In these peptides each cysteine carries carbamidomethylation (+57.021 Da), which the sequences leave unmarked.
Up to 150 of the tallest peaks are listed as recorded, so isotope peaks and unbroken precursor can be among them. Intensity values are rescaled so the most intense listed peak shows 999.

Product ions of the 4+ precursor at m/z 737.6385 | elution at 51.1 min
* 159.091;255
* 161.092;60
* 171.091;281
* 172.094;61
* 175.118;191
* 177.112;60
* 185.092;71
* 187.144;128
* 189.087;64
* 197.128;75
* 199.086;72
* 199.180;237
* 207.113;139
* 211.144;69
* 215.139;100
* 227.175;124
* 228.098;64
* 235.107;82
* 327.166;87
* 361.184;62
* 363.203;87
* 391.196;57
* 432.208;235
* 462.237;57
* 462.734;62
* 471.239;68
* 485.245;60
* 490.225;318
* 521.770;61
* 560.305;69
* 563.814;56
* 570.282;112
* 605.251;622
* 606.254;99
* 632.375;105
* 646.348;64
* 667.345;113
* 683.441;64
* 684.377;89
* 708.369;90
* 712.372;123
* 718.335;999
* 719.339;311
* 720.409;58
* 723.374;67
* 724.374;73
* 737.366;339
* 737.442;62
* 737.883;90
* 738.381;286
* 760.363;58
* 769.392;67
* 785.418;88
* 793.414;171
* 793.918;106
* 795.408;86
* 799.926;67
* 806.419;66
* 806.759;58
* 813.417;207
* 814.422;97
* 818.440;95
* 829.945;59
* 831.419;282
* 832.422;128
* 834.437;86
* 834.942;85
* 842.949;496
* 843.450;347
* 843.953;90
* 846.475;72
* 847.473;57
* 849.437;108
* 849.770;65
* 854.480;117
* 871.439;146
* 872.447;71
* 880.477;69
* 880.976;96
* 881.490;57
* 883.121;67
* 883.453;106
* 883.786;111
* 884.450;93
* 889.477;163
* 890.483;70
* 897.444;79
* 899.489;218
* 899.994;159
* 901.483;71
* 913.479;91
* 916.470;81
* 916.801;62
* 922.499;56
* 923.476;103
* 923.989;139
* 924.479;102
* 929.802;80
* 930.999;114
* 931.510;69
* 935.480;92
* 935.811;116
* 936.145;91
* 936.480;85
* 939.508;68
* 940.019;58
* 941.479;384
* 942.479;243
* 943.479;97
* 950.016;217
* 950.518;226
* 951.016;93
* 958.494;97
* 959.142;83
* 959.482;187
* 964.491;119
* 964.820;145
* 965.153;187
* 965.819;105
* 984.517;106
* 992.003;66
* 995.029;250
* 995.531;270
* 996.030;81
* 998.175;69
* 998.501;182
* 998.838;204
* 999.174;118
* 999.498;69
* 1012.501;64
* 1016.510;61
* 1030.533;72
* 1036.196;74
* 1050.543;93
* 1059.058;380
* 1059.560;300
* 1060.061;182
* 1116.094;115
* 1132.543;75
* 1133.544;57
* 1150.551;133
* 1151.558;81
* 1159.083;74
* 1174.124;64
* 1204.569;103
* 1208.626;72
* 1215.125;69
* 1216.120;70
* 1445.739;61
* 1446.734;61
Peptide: FSGVKLGEACTIVIRGATQQILDEADR (prob. 99%)
Modified residues: only the fixed ones | Mass error: +0.5 ppm | Bonds covered: 19 of 26 | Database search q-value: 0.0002 | Source protein: T-complex protein 1 subunit beta (CCT2, Q9W392) | Precursor neutral mass: 2946.525 Da | Residues whose order the peaks leave open: F1-S2, G3-V4, G7-E8, I14-A17, A25-D26
Identified fragments:
y1+	175.118
y3+	361.184
y4+	490.225
y5+	605.251
y6+	718.335
y7+	831.419
y8+	959.482
y14++	793.414
y15++	842.949
y16++	899.489
y17++	950.016
y22++	1215.125
b2+	235.107
b4+	391.196
b6+	632.375
b8+	818.440
b9+	889.477
b11+	1150.551
b17++	880.477
b18++	930.999
b19++	995.029
b20++	1059.058
y8-H2O++	471.239
y15-NH3++	834.437
b11-H2O+	1132.543
b20-NH3++	1050.543
a2+	207.113
a4+	363.203
int. TI-CO	187.144
int. TI-H2O	197.128
int. IL-CO	199.180
int. TI	215.139
int. IL	227.175
y5+ M+1	606.254
y6+ M+1	719.339
y14++ M+1	793.918
y7+ M+1	832.422
y15-NH3++ M+1	834.942
y15++ M+1	843.450
y15++ M+2	843.953
b17++ M+1	880.976
b9+ M+1	890.483
y16++ M+1	899.994
y17++ M+1	950.518
y17++ M+2	951.016
b19++ M+1	995.531
b19++ M+2	996.030
b20++ M+1	1059.560
b20++ M+2	1060.061
b11-H2O+ M+1	1133.544
b11+ M+1	1151.558

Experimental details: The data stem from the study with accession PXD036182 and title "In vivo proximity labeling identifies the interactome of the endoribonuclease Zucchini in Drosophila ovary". The sample analysed here came from Drosophila melanogaster. Experimental condition: material: ovary; extract: streptavidin-enriched biotinylated peptides. Proteins were proteolysed with trypsin. MS/MS on Orbitrap Eclipse, fragmentation by HCD.